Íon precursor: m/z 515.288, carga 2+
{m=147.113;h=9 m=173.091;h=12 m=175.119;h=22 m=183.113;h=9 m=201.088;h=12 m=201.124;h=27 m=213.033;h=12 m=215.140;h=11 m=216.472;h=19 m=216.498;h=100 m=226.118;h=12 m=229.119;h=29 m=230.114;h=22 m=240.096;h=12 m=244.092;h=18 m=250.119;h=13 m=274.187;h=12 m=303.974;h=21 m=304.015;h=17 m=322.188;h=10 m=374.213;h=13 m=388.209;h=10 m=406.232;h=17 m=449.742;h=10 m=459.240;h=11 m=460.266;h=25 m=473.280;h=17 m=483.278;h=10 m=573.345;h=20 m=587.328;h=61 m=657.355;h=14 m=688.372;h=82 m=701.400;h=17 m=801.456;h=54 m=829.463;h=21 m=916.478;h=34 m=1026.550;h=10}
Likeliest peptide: LDLTNVQAR (0.99)
Theoretical neutral mass: 1028.5615 Da
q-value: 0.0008
Protein: Microtubule-associated protein (mapta, A0AB32U1M7)
Observed mass: 1028.561 Da
Residues whose order the peaks leave open: Q7-A8
Annotation: y1 175.119 | a2 201.124 | int LT 215.140 | b2 229.119 | y3 374.213 | y8-18^2+ 449.742 | y4 473.280 | y5 587.328 | y6 688.372 | y7 801.456 | y8 916.478

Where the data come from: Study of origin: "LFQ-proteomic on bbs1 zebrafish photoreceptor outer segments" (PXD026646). The biological source of the sample is Danio rerio. Conditions of this sample: material: photoreceptor outer segments (retina); genotype: bbs1 knockout; time: adult, 5 months; extract: sucrose gradient enriched outer segments. Digestion protease: trypsin. Instrument = Q Exactive HF; fragmentation = HCD.